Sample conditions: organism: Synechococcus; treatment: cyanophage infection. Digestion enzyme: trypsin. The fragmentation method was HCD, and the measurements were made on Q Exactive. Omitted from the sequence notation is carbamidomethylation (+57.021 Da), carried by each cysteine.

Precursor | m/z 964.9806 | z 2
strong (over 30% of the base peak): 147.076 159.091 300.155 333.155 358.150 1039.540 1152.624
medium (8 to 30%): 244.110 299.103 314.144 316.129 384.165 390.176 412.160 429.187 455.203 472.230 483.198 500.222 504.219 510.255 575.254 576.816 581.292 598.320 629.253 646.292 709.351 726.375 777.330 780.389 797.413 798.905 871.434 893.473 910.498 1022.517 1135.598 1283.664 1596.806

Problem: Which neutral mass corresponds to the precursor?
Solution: The m/z less the proton mass (1.00728), all multiplied by 2, is 1927.947 Da.

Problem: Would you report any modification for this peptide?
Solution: No, nothing to report.

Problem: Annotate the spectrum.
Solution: y1 (147.076); y2 (333.155); y3 (390.176); y4 (504.219); y5 (575.254); y6 (646.292); y7 (777.330); b3 (300.155); b6 (598.320); b7 (726.375); b8 (797.413); b9 (910.498); b10 (1039.540); b11 (1152.624); b12 (1283.664); b16 (1596.806); y2-NH3 (316.129); b5-NH3 (510.255); b6-NH3 (581.292); b7-NH3 (709.351); b8-NH3 (780.389); b9-NH3 (893.473); b10-NH3 (1022.517); b11-NH3 (1135.598); int(GW) (244.110); int(NAQ) (314.144); int(NGW) (358.150); int(ANGW) (429.187); W immonium (159.091)

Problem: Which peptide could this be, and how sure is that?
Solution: LGELNAQALELMAANGWQ
Est. probability: 99%
Close rivals: none